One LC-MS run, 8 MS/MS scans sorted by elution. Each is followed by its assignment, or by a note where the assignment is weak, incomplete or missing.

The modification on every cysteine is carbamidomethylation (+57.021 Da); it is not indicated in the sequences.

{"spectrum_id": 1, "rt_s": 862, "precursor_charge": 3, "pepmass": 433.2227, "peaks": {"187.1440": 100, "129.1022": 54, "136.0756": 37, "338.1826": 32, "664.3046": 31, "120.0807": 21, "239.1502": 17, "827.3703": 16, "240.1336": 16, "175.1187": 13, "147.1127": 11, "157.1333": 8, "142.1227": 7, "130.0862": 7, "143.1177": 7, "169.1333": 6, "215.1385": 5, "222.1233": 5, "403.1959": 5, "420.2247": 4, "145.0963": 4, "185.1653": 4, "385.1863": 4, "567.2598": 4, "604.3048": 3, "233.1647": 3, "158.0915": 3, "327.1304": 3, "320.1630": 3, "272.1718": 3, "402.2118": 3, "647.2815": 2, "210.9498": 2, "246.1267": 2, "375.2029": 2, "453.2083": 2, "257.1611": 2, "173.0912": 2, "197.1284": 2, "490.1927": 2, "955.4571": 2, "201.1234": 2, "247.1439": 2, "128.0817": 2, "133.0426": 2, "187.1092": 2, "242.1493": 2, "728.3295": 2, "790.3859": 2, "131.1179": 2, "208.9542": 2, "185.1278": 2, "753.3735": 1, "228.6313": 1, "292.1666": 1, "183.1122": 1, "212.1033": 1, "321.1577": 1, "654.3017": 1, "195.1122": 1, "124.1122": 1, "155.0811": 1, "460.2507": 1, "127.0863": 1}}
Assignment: no peptide assigned

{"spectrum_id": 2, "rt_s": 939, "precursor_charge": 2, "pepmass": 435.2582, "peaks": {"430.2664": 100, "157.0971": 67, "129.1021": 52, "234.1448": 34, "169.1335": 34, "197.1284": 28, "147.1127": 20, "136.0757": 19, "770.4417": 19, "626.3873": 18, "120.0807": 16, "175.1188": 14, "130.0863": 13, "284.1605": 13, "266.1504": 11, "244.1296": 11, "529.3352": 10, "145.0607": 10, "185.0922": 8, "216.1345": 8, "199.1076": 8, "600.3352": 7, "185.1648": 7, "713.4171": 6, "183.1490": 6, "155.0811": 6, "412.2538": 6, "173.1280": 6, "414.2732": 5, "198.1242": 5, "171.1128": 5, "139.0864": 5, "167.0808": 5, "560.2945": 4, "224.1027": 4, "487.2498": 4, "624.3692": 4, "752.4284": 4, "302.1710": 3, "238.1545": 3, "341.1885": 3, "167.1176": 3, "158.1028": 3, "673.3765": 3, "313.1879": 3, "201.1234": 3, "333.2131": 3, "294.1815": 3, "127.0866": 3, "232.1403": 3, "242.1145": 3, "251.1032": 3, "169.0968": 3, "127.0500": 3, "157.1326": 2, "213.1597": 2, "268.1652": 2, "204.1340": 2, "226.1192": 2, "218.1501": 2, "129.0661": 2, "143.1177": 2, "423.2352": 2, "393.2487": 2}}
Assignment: no reliable match

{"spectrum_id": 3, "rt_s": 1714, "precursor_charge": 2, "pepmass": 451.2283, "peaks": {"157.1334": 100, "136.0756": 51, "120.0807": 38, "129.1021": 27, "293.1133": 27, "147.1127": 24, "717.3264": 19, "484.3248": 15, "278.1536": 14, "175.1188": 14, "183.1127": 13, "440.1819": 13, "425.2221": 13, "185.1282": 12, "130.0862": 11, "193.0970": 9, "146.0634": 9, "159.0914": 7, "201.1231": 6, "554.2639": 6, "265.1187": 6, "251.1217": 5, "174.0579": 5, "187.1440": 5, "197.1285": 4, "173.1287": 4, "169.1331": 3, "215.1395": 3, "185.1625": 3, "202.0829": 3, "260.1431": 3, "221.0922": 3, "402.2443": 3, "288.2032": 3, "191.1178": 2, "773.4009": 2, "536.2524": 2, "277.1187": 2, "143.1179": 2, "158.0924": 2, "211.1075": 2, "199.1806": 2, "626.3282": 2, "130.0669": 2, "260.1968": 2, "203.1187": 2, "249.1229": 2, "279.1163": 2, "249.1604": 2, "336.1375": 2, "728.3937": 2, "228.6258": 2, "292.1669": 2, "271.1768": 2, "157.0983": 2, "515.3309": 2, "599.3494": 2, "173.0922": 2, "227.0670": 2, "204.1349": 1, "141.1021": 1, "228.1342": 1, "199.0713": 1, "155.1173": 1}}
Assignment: (+42.01)-MEDPVIR (75%)
Assigned peaks:
- 146.0634: a_1
- 158.0924: y_1-NH3
- 174.0579: b_1
- 175.1188: y_1
- 271.1768: y_2-NH3
- 288.2032: y_2
- 484.3248: y_4
- 599.3494: y_5
- 728.3937: y_6

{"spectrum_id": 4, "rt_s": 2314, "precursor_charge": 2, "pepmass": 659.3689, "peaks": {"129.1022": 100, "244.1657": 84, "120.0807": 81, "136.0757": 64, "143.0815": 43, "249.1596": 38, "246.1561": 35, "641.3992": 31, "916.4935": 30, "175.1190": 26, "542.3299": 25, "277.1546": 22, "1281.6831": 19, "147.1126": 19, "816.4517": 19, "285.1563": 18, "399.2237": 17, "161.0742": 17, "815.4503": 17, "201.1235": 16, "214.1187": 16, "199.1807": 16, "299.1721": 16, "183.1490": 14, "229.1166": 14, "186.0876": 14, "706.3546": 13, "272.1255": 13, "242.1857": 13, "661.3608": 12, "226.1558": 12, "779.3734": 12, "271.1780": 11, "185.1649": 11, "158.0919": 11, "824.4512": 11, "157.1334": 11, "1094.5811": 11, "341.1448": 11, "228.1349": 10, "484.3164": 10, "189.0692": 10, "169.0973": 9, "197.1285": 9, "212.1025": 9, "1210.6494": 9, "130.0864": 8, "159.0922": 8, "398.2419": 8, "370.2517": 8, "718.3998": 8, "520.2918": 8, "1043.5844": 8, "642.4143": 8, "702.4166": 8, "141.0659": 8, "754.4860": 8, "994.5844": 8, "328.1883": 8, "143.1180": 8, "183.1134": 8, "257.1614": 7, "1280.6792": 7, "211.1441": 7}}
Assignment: not identified

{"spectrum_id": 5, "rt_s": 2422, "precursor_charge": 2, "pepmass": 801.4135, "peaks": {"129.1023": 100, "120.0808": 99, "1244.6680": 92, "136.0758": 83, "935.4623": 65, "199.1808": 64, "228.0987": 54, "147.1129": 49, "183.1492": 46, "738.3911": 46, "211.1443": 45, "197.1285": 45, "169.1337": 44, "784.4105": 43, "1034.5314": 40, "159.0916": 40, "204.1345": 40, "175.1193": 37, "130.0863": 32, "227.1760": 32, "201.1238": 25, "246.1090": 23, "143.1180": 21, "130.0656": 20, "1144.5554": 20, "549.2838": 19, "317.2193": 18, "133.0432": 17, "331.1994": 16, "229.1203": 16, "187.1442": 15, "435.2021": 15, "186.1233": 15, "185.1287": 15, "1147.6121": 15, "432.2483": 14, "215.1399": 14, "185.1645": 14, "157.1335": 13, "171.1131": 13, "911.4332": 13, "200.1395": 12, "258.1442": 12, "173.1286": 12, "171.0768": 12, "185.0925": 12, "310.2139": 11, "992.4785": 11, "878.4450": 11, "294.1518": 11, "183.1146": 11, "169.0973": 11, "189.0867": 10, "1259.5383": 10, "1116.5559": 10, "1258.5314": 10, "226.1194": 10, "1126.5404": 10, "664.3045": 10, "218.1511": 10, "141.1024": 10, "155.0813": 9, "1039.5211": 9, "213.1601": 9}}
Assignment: no confident match

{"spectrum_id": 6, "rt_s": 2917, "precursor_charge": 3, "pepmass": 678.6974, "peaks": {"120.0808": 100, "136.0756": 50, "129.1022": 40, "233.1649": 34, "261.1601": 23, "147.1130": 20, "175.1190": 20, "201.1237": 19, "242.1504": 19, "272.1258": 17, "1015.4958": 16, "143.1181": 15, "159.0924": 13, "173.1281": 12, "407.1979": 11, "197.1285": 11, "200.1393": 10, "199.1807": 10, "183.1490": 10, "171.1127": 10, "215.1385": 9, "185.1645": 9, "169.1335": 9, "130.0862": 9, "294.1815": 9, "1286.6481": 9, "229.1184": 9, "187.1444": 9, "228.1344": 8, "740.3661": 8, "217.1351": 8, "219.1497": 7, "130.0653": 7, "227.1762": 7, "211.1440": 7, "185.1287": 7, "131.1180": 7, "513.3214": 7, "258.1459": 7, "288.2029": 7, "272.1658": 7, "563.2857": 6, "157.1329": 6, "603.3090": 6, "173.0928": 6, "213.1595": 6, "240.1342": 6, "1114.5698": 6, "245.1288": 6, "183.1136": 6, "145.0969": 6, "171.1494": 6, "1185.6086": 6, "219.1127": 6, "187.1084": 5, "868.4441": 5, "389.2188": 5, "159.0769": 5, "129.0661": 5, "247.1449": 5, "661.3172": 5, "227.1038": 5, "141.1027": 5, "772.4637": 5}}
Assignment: LFLQFVTAVFQHGEELR (98%)
Precursor error: -1.5 ppm | Explained intensity: 32% | Bonds covered: 9 of 16 | Species: Gallus gallus
Assigned peaks:
- 120.0808: F immonium
- 175.1190: y_1
- 233.1649: a_2
- 261.1601: b_2
- 288.2029: y_2
- 389.2188: int FLQ
- 603.3090: y_5
- 740.3661: y_6
- 1015.4958: y_8
- 1114.5698: y_9
- 1185.6086: y_10
- 1286.6481: y_11

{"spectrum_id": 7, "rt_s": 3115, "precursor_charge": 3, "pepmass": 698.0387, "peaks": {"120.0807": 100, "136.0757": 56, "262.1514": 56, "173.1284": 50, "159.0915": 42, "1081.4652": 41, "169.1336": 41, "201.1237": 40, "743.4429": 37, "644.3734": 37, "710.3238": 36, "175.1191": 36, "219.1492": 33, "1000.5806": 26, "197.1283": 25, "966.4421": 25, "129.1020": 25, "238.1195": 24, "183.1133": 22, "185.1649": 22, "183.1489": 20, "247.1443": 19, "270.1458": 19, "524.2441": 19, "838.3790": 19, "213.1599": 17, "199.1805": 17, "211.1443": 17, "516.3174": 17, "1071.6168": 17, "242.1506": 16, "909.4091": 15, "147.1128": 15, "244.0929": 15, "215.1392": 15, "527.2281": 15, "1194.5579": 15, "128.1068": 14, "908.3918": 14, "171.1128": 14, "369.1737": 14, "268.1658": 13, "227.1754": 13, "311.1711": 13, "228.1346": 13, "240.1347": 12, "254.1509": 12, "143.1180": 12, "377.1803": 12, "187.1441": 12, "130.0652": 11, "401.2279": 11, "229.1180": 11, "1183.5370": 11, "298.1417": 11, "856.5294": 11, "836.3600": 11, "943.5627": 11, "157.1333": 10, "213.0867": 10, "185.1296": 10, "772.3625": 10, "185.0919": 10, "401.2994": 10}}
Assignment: FVMGPFNDLAGSLVQDLIR (90%)
Precursor error: +5.7 ppm | Explained intensity: 27% | Bonds covered: 10 of 18 | Species: Gallus gallus
Assigned peaks:
- 120.0807: F immonium
- 175.1191: y_1
- 219.1492: a_2
- 242.1506: int LAG
- 247.1443: b_2
- 516.3174: y_4
- 644.3734: y_5
- 743.4429: y_6
- 856.5294: y_7
- 908.3918: b_8
- 943.5627: y_8
- 1000.5806: y_9
- 1071.6168: y_10

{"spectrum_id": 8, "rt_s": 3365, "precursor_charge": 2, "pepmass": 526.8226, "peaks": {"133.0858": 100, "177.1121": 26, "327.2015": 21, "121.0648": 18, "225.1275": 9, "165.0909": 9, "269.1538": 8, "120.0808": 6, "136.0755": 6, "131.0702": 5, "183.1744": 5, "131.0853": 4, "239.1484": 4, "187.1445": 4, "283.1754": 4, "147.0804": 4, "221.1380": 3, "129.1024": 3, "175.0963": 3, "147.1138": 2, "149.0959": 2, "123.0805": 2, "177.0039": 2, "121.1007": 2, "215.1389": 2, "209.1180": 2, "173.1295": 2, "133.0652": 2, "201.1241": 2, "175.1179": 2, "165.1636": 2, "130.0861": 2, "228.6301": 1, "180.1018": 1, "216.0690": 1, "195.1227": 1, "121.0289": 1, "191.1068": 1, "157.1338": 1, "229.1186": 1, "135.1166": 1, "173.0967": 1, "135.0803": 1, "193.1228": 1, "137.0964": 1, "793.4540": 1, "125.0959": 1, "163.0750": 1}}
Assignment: unknown

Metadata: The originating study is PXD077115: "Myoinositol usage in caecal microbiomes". Biological source: Gallus gallus. Recorded for this sample: material: enrichment culture cell pellet from caecal digesta; treatment: 13C-labelled myo-inositol, 1 mM; dose: 1 mM; time: 8 hour incubation; medium: anaerobic minimal medium, 39 °C. Digested with trypsin. Fragmentation by HCD; spectra measured on Q Exactive HF.